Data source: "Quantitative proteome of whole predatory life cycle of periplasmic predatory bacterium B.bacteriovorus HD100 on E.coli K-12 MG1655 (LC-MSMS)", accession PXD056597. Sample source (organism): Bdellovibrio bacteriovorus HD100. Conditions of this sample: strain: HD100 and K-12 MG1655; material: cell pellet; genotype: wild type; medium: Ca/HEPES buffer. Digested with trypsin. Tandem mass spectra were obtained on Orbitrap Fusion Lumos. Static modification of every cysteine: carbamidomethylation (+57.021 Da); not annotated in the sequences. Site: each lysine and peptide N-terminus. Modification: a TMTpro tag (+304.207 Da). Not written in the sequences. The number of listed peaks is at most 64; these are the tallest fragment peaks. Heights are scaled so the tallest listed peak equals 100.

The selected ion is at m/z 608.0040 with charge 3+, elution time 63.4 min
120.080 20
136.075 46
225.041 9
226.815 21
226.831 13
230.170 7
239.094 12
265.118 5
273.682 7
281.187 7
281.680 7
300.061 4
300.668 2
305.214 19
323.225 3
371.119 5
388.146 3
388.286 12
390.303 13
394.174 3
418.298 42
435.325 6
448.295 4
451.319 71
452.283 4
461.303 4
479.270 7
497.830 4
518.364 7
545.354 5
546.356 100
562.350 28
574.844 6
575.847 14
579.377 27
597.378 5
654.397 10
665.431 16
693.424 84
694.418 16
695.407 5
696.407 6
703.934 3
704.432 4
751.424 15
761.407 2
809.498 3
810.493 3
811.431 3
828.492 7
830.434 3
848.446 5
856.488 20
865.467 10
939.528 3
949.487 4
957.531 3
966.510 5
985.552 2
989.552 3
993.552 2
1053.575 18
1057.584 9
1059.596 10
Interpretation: IQFYTNGDQK
How sure: almost certain, 99%
Lower-ranked matches: none in contention
Modified residues: only the fixed ones
Theoretical neutral mass: 1820.9918 Da
Share of listed intensity explained: 70%
Backbone bonds with an ion: 8 of 9
Observed mass: 1820.990 Da
Stretches of unproven order: G7-D8
Annotated peaks: y1 451.319, y2 579.377, y4 751.424, y5 865.467, y6 966.510, b1 418.298, b2 546.356, b3 693.424, b4 856.488, b5 957.531, y2-NH3 562.350, y2-NH3++ 281.680, y5-NH3 848.446, y6-NH3 949.487, b5-H2O 939.528, b6-H2O 1053.575, a1 390.303, a2 518.364, a3 665.431, a4 828.492, internal-YT 265.118, internal-TNGD 388.146, imm(F) 120.080, imm(Y) 136.075, tag ion 305.214